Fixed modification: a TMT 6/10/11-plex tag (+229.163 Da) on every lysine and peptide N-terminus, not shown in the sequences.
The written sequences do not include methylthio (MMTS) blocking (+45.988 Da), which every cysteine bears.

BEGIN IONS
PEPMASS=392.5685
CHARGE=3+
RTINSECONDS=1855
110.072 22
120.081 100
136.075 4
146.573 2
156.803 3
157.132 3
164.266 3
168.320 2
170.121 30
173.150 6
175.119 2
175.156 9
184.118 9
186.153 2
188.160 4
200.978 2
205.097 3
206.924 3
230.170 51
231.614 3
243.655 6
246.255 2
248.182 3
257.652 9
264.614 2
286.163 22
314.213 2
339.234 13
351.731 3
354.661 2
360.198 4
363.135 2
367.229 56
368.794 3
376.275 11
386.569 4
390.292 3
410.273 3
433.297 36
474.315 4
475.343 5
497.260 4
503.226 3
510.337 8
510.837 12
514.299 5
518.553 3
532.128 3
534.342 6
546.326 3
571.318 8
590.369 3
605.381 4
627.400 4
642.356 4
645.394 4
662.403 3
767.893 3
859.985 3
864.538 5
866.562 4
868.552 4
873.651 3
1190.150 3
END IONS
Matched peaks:
110.072: imm H
120.081: imm F
184.118: b1++
205.097: internal FG
230.170: tag ion
257.652: b2++
286.163: b3++
339.234: a1
367.229: b1
376.275: y1
386.569: precursor-H2O+++
433.297: y2
514.299: b2
534.342: y3
571.318: b3
605.381: y4
642.356: b4
662.403: y5
Hits:
#1 HFGATGK | high, 98%
Modified residues: only the fixed ones; Chemical formula: C48[13C]8H88N12[15N]2O13; Calculated monoisotopic mass: 1174.6864 Da; Bond coverage: 6 of 6; Peptide ends: one end was not made by the enzyme; Residues whose order the peaks leave open: none

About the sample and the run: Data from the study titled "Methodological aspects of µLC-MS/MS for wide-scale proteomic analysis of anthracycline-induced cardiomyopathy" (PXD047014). The analysed material came from Oryctolagus cuniculus. The sample: strain: New Zealand White; material: left ventricular myocardium; tmt channels: daunorubicin-treated and saline control, 3 animals each. Protein digestion was performed with trypsin. Acquisition details: instrument Q Exactive, fragmentation HCD.